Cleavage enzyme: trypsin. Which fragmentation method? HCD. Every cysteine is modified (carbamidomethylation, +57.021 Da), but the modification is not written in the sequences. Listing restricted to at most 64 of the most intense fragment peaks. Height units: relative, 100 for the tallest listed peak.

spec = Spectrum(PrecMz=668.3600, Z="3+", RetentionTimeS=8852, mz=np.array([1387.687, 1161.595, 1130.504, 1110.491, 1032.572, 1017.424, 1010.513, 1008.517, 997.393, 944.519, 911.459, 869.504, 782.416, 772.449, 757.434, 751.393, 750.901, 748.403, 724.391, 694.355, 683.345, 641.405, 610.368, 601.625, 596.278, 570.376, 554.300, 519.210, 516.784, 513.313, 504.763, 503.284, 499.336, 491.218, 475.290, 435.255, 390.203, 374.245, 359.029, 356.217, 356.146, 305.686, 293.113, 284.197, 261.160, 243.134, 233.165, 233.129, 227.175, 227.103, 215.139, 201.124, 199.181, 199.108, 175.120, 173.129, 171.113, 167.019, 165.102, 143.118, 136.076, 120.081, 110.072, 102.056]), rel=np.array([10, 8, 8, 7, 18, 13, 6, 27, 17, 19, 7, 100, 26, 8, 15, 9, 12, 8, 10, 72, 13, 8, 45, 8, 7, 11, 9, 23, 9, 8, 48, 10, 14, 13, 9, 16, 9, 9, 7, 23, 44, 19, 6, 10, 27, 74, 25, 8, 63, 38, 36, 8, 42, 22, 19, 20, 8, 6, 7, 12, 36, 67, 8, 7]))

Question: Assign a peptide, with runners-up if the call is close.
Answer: LELFLPEEYPMAAPKVR
Confidence: 99%

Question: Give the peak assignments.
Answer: 175.120: y1, 499.336: y4, 570.376: y5, 641.405: y6, 772.449: y7, 869.504: y8, 435.255: y8++, 1032.572: y9, 516.784: y9++, 1161.595: y10, 1387.687: y12, 694.355: y12++, 750.901: y13++, 243.134: b2, 356.217: b3, 503.284: b4, 215.139: a2, 475.290: a4, 199.108: PE-CO internal, 227.103: PE internal, 233.165: LF-CO internal, 261.160: LF internal, 293.113: EY internal, 356.146: PEE internal, 374.245: LFL internal, 390.203: ELF internal, 519.210: PEEY internal, 102.056: imm. E, 120.081: imm. F, 136.076: imm. Y

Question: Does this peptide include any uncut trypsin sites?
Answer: The sequence shows 1: after K15.

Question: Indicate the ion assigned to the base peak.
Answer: The ion y8 gives the peak at m/z 869.504; it corresponds to the last 8 residues (PMAAPKVR), charge 1+.

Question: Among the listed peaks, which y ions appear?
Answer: y1, y4, y5, y6, y7, y8, y9, y10, y12 and y13.

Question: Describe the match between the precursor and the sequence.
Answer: With a calculated m/z of 668.3605, the error comes to -0.8 ppm.